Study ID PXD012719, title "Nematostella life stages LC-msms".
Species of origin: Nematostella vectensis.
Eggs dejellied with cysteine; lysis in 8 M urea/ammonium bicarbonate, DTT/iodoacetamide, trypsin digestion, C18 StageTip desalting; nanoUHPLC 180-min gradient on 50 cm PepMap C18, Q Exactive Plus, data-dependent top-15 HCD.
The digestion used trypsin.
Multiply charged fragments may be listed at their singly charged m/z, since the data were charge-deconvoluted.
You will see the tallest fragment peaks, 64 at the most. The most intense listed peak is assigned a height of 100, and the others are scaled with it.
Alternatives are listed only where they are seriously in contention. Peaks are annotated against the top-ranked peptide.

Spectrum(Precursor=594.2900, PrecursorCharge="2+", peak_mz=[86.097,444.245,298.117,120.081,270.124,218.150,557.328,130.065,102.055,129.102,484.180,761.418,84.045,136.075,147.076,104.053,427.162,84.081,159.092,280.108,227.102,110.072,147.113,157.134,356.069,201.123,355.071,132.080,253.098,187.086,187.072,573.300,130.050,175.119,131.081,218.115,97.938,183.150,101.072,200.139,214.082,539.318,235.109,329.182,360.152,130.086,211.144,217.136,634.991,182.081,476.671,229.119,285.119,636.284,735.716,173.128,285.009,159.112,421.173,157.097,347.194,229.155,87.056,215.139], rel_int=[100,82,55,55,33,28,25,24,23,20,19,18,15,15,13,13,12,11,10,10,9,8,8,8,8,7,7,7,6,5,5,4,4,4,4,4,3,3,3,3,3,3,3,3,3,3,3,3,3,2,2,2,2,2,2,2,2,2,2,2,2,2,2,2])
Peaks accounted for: {"147.113": "y1", "218.150": "y2", "347.194": "y3", "444.245": "y4", "557.328": "y5", "761.418": "y7", "298.117": "b2", "427.162": "b3", "484.180": "b4", "129.102": "y1-18", "130.086": "y1-17", "200.139": "y2-18", "201.123": "y2-17", "329.182": "y3-18", "539.318": "y5-18", "280.108": "b2-18", "84.045": "a1", "270.124": "a2", "183.150": "int. LP-28", "187.072": "int. EG", "211.144": "int. LP", "227.102": "int. PE", "84.081": "immonium K-17", "86.097": "immonium L/I", "101.072": "immonium Q", "102.055": "immonium E", "120.081": "immonium F", "159.092": "immonium W"}
Likeliest peptide: (pyro)-QWEGFLPEAK
Conf.: confident
Modifications: cyclisation to pyroglutamate on the N-terminus; Molecular formula: C57H78N12O16; Monoisotopic mass: 1186.5659 Da; Explained intensity: 76%; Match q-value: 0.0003; Source protein: Sorting nexin-2 (NEMVEDRAFT_v1g134716, A7SW17); Protein positions: 379-388; Order not shown by the fragments: Q1-W2